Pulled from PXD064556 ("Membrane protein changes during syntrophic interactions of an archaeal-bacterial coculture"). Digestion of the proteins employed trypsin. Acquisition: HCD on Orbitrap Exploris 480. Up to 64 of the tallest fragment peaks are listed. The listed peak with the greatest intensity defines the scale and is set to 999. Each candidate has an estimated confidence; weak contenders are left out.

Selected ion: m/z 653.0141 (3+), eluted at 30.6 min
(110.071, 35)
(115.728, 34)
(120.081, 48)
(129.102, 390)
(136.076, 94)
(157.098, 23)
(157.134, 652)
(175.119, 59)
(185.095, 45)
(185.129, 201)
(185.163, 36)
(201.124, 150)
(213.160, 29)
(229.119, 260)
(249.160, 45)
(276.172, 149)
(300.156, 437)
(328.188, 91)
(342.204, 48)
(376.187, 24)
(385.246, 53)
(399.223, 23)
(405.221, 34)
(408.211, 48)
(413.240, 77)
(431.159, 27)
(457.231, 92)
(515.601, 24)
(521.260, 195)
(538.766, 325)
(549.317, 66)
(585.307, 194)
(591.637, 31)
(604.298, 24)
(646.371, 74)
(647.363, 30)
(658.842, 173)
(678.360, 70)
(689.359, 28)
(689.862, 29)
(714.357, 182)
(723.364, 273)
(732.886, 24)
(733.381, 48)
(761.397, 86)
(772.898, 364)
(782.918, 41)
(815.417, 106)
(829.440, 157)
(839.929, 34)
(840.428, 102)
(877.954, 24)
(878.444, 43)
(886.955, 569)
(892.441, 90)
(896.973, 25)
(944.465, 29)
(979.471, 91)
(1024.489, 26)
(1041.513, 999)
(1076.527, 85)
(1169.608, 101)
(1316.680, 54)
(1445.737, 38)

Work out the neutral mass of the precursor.
The m/z less the proton mass (1.00728), all multiplied by 3, is 1956.020 Da.

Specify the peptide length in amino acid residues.
Peptide length = 16 residues.

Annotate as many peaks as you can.
  175.12 y(1) +R
  549.32 y(4) +NLF
  678.36 y(5) +E
  815.42 y(6) +H
  408.21 y(6)++
  944.47 y(7) +E
  1041.51 y(8) +P
  521.26 y(8)++
  1169.61 y(9) +K
  585.31 y(9)++
  1316.68 y(10) +F
  658.84 y(10)++
  723.36 y(11)++ +E
  772.90 y(12)++ +V
  829.44 y(13)++ +L
  886.96 y(14)++ +D
  591.64 y(14)+++
  185.13 b(2) +AI
  300.16 b(3) +D
  413.24 b(4) +L
  1024.49 y(8)-NH3
  714.36 y(11)-H2O++
  877.95 y(14)-H2O++
  878.44 y(14)-NH3++
  157.13 a(2)
  385.25 a(4)
  201.12 int ID-CO
  213.16 int LV
  229.12 int ID
  276.17 int FK
  328.19 int DLV
  342.20 int IDL
  376.19 int VEF
  457.23 int DLVE
  110.07 immonium H
  120.08 immonium F

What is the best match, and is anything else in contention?
AIDLVEFKPEHENLFR, 99%